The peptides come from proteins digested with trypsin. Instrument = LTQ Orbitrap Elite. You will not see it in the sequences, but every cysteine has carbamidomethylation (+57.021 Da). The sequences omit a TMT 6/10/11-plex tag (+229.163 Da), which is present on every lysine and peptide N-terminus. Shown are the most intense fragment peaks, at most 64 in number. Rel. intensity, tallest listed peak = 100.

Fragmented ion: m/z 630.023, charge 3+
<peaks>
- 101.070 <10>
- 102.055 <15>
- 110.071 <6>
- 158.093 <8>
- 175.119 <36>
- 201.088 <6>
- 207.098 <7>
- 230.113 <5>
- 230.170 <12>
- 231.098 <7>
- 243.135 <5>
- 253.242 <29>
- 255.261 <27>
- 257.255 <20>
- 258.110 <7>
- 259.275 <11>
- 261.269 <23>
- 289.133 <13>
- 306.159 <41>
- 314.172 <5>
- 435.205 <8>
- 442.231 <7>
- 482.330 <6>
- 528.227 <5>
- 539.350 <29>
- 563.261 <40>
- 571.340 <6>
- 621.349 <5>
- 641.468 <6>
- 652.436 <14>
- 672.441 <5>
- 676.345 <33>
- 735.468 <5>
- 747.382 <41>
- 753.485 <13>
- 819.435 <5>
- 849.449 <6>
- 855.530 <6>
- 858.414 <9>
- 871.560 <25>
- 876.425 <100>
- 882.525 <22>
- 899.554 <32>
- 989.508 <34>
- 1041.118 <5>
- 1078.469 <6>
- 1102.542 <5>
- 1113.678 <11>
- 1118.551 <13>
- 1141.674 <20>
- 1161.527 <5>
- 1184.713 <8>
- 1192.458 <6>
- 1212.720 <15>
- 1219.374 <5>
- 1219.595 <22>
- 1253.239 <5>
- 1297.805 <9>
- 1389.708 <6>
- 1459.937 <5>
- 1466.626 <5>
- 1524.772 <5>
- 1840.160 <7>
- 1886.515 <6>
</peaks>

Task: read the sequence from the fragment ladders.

The precursor, m/z 630.023 with charge state 3+, has neutral mass 1887.047 Da.

Start at 19.018 (water plus a proton) and follow the y series from the C-terminus:
y1 175.119: +156.101 = R
y2 306.159: +131.040 = M
y3 435.205: +129.046 = E
y4 563.261: +128.056 = Q
y5 676.345: +113.084 = L/I
y6 747.382: +71.037 = A
y7 876.425: +129.043 = E
y8 989.508: +113.083 = L/I
y9 1118.551: +129.043 = E
y10 1219.595: +101.044 = T
y12 1389.708: +170.113 = a gap (could be A + V, or G + L/I, in either order)
Subtracting the last y ion from MH+: 498.35 = a gap (could be L/I + R, after taking off the terminal +229.16, in either order)

Starting from a proton (1.007), the b series reads from the N-terminus:
b? 899.554: +898.547 = an open gap
b? 1141.674: +242.120 = a gap (could be E + L/I, or N + Q, in either order)
b? 1212.720: +71.046 = A

Together the steps give [498.35 Da][170.113 Da]TELEALQEMR, with each open stretch written as its mass. L = Leu or Ile.

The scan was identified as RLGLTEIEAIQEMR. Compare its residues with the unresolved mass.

(+229.16)-RL weighs 498.348, for the gap of 498.35.
GL weighs 170.106, for the gap of 170.113.
Calculated mass 1887.045 Da; observed 1887.047 Da.

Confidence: very high
Peak identities:
- y1, 175.119
- y2, 306.159
- y3, 435.205
- y4, 563.261
- y5, 676.345
- y6, 747.382
- y7, 876.425
- y8, 989.508
- y9, 1118.551
- y10, 1219.595
- y12, 1389.708
- b6, 899.554
- b8, 1141.674
- b8++, 571.340
- b9, 1212.720
- y1-NH3, 158.093
- y2-NH3, 289.133
- y7-H2O, 858.414
- b2-NH3, 482.330
- b3-NH3, 539.350
- b4-NH3, 652.436
- b5-NH3, 753.485
- b6-NH3, 882.525
- a6, 871.560
- a8, 1113.678
- a9, 1184.713
- int. EA, 201.088
- int. QE-CO, 230.113
- int. TE, 231.098
- int. EI, 243.135
- int. QE, 258.110
- int. IEA, 314.172
- int. EAIQ, 442.231
- imm Q, 101.070
- imm E, 102.055
- cleaved tag, 230.170